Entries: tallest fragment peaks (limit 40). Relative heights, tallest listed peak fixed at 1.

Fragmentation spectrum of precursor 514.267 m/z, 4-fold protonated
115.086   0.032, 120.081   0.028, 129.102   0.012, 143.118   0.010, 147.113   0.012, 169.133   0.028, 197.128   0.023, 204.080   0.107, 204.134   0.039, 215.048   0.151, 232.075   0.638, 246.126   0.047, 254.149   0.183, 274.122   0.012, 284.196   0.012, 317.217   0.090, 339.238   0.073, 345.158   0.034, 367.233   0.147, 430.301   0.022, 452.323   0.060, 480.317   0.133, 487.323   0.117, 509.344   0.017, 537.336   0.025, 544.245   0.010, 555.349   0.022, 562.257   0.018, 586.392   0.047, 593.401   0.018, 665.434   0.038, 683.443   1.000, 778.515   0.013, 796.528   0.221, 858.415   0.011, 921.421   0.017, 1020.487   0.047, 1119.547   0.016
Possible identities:
1. VPGLHHTYDVLFLGTGDGR (probable, 90%)
Modifications: none
Elemental formula: C93H140N26O27
Calculated mass: 2053.0381 Da
Order taken from the database: V1-P2, H5-D9, L11-L13, G14-R19
Interpreted peaks:
b3 254.149
b4 367.233
a4 339.238
b9 1020.487
imm F 120.081
a2 169.133
b2 197.128
y6 562.257
b10 1119.547
y6-H2O 544.245

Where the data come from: The sample: material: cells. Proteins were proteolysed with trypsin. The experiment used Orbitrap Fusion Lumos as its mass spectrometer.